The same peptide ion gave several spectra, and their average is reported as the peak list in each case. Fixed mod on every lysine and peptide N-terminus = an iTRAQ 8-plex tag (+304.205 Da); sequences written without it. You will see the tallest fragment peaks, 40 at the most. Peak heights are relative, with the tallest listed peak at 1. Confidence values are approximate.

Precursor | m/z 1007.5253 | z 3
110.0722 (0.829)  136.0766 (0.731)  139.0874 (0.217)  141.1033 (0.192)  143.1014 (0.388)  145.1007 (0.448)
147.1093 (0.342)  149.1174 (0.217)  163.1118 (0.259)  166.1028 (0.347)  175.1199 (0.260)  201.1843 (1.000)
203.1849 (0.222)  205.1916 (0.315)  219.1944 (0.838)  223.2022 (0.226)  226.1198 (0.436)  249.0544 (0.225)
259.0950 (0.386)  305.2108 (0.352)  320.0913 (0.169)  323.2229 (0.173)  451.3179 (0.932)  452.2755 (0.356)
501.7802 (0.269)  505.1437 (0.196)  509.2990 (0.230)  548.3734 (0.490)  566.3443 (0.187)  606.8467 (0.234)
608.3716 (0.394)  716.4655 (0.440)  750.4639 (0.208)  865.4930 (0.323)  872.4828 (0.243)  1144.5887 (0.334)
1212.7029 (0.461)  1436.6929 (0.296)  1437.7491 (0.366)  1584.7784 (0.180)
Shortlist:
* FGVTYTGNYEFPQPLHDALDK: 99%
Mods: only the fixed ones; Molecular formula: C126[13C]14H206N32[15N]2O40; Calculated mass: 3019.5541 Da; Share of listed intensity explained: 46%; Order taken from the database: T4-Y5, T6-N8, Y9-E10, F11-Q13, P14-L15, A18-L19
Annotation:
* 110.0722 = immonium H
* 136.0766 = immonium Y
* 226.1198 = int(PQ)
* 305.2108 = intact tag
* 451.3179 = y1+
* 452.2755 = b1+
* 501.7802 = y6++
* 509.2990 = b2+
* 566.3443 = y2+
* 606.8467 = y8++
* 608.3716 = b3+
* 750.4639 = y4+
* 865.4930 = y5+
* 872.4828 = b5+
* 1144.5887 = b8+
* 1212.7029 = y8+
* 1436.6929 = b10+

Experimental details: This one is from Escherichia coli. Spectra were acquired by HCD fragmentation.